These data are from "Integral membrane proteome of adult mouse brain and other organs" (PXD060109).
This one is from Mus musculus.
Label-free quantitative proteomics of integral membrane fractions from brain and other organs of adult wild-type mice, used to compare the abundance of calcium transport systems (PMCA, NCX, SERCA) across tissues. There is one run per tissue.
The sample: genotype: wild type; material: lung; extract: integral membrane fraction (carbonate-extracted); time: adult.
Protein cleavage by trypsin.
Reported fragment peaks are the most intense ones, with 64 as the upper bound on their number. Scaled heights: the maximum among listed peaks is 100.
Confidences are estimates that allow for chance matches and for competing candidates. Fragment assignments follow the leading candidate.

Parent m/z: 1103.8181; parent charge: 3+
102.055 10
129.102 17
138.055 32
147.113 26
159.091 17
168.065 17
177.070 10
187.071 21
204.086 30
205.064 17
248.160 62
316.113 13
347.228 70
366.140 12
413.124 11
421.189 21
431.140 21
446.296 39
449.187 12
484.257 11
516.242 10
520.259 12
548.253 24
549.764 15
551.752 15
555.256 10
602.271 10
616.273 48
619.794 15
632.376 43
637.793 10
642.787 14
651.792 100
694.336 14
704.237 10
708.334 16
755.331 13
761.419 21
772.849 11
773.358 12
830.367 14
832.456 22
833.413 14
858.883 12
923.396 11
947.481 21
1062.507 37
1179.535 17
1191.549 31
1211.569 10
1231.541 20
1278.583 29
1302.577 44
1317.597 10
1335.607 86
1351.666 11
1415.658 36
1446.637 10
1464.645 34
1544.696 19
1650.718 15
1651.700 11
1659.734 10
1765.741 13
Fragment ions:
  102.055 E immonium
  129.102 y(1)-H2O
  147.113 y(1)
  159.091 W immonium
  177.070 a(2)
  187.071 int GE
  205.064 b(2)
  248.160 y(2)
  316.113 int DEA
  347.228 y(3)
  421.189 a(4)
  431.140 int EDGE
  446.296 y(4)
  449.187 b(4)
  484.257 b(5)-CH4SO
  520.259 a(5)
  548.253 b(5)
  551.752 b(10)^2+
  616.273 b(11)^2+
  632.376 y(5)
  642.787 b(12)-H2O^2+
  651.792 b(12)^2+
  708.334 b(13)^2+
  761.419 y(6)
  772.849 b(14)^2+
  830.367 b(15)^2+
  832.456 y(7)
  858.883 b(16)^2+
  923.396 b(17)^2+
  947.481 y(8)
  1062.507 y(9)
  1191.549 y(10)
  1231.541 b(11)
  1278.583 y(11)
  1302.577 b(12)
  1317.597 y(12)-H2O
  1335.607 y(12)
  1351.666 b(13)-CH4SO
  1415.658 b(13)
  1446.637 y(13)-H2O
  1464.645 y(13)
  1544.696 b(14)
  1650.718 y(15)
  1659.734 b(15)
  1765.741 y(16)
Shortlist:
#1 M[Oxidation]GPFVERGPDEAIEDGEEGSEDDAEWVVTK (0.99)
PTMs: oxidation on M1; Formula: C140H209N35O56S; Precursor mass error: +0.7 ppm; Matched intensity: 81%; Cleavages seen: 23 of 29; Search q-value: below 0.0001; Protein's organism: Mus musculus; Neutral mass: 3308.432 Da